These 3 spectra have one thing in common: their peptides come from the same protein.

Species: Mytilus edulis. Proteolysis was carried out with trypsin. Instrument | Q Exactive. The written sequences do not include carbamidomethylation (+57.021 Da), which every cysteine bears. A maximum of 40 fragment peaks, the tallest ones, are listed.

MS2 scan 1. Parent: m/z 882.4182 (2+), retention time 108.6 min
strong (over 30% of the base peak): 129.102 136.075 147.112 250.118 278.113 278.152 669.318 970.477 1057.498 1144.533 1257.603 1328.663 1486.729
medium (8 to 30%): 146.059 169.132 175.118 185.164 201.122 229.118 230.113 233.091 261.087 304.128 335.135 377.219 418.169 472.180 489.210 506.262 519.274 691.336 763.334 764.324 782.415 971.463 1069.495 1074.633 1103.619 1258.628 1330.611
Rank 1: NYGTALSSGMIYEVMK
Assignment confidence: 99%
Matched peaks: {"129.102": "y1-H2O", "136.075": "imm Y", "147.112": "y1", "201.122": "int(LS)", "229.118": "int(EV)", "230.113": "int(GTA)", "250.118": "a2", "261.087": "b2-NH3", "278.113": "b2", "278.152": "y2", "335.135": "b3", "377.219": "y3", "418.169": "b4-H2O", "489.210": "b5-H2O", "506.262": "y4", "669.318": "y5", "782.415": "y6", "970.477": "y8", "1057.498": "y9", "1144.533": "y10", "1257.603": "y11", "1328.663": "y12", "1486.729": "y14"}

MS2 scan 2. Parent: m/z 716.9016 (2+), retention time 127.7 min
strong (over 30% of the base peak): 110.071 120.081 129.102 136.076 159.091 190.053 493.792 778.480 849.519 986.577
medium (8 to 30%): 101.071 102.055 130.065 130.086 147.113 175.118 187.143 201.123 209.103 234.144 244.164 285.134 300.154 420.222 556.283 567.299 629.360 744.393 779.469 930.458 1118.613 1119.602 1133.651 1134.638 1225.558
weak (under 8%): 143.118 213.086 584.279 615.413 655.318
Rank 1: ADIFHAYITLLR
Assignment confidence: 99%
Matched peaks: {"110.071": "imm H", "120.081": "imm F", "136.076": "imm Y", "175.118": "y1", "209.103": "int(HA)", "285.134": "int(FH)", "300.154": "b3", "493.792": "y8²⁺", "556.283": "a5", "584.279": "b5", "615.413": "y5", "655.318": "b6", "778.480": "y6", "849.519": "y7", "986.577": "y8", "1133.651": "y9"}

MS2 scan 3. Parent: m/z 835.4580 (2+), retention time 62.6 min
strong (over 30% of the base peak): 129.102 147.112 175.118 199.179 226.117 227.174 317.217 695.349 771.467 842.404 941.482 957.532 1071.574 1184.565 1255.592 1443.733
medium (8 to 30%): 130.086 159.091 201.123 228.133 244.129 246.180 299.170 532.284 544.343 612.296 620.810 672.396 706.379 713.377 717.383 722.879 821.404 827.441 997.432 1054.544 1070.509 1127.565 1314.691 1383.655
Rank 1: LLEDKNGEVQNLAVK
Assignment confidence: 99%
Matched peaks: {"129.102": "y1-H2O", "130.086": "y1-NH3", "147.112": "y1", "199.179": "a2", "227.174": "b2", "228.133": "int(VQ)", "244.129": "int(DK)", "246.180": "y2", "299.170": "int(NLA)", "317.217": "y3", "544.343": "y5", "612.296": "b11-NH3²⁺", "620.810": "b11²⁺", "672.396": "y6", "713.377": "b6", "771.467": "y7", "957.532": "y9", "1054.544": "y10-NH3", "1071.574": "y10", "1314.691": "y12", "1443.733": "y13"}

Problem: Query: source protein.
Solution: CAND1 (MEDL_44298, A0A8S3TDR3).

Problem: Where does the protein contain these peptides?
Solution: LLEDKNGEVQNLAVK (56-70), ADIFHAYITLLR (391-402), NYGTALSSGMIYEVMK (677-692).

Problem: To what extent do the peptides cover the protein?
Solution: The covered part amounts to 43 of 1240 residues (3%).